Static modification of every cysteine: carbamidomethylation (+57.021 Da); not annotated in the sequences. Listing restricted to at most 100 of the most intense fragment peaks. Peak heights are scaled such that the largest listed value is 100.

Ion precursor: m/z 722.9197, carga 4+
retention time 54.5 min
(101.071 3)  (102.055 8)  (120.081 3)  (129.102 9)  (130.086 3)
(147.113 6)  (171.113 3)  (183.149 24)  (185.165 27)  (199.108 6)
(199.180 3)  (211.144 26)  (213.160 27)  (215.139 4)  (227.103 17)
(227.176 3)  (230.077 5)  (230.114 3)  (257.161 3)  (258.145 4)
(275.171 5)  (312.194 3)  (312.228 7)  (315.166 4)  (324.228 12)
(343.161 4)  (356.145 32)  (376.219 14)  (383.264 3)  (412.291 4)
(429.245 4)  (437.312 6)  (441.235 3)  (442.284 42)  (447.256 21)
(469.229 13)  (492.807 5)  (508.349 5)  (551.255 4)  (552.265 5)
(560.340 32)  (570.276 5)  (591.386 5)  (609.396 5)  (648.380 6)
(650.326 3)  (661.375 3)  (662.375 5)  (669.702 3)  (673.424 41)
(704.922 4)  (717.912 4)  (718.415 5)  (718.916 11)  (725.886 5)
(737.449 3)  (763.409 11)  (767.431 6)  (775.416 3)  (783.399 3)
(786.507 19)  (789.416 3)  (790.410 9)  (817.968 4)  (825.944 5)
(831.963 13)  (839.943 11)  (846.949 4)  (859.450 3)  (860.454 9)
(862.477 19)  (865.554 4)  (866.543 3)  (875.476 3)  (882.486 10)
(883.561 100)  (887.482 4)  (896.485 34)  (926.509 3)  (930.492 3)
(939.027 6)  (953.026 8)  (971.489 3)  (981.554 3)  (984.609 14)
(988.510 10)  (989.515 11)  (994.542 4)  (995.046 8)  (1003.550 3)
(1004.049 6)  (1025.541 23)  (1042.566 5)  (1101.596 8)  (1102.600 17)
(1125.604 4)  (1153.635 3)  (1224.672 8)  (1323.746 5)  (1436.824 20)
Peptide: VLVAQHDVYKGLLPEELTPLILATQK
Conf.: 99%
Alternatives: none close
Mods: none; Formula: C134H222N32O38; Explained intensity: 79%; Source protein: Electron transfer flavoprotein subunit alpha, mitochondrial (ETFA, P13804); Location: 76-101; Measured neutral mass: 2887.650 Da; Residues whose order the peaks leave open: V1-L2, Q5-H6, G11-L12, P14-E15
Fragment matches:
- 147.11: y1
- 275.17: y2
- 376.22: y3
- 447.26: y4
- 560.34: y5
- 673.42: y6
- 786.51: y7
- 883.56: y8
- 442.28: y8 2+
- 984.61: y9
- 492.81: y9 2+
- 213.16: b2
- 312.23: b3
- 383.26: b4
- 648.38: b6
- 763.41: b7
- 862.48: b8
- 1025.54: b9
- 1153.64: b10
- 1323.75: b12
- 662.38: b12 2+
- 1436.82: b13
- 718.92: b13 2+
- 831.96: b15 2+
- 896.49: b16 2+
- 953.03: b17 2+
- 1003.55: b18 2+
- 129.10: y1-H2O
- 130.09: y1-NH3
- 257.16: y2-H2O
- 258.15: y2-NH3
- 429.25: y4-H2O
- 865.55: y8-H2O
- 717.91: y13-H2O 2+
- 887.48: b16-H2O 2+
- 994.54: b18-H2O 2+
- 995.05: b18-NH3 2+
- 185.17: a2
- 718.42: p-H2O 4+
- 171.11: internal VA
- 183.15: internal LP-CO
- 199.11: internal TP
- 199.18: internal LL-CO
- 211.14: internal LP
- 215.14: internal LT
- 227.10: internal PE
- 227.18: internal LL
- 230.11: internal TQ
- 312.19: internal LTP
- 324.23: internal LLP
- 356.15: internal PEE
- 412.29: internal KGLL
- 437.31: internal PLIL
- 441.24: internal ELTP
- 469.23: internal LPEE
- 508.35: internal PLILA
- 570.28: internal PEELT
- 609.40: internal PLILAT
- 101.07: Imm-Q
- 102.06: Imm-E
- 1004.05: b18 2+ isotope

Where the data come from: The sample is from Homo sapiens. The sample: material: right atrium biopsy; clinical group: mitral valve regurgitation; fraction: 6. The digest was prepared with trypsin. Run on Q Exactive, fragmented with HCD.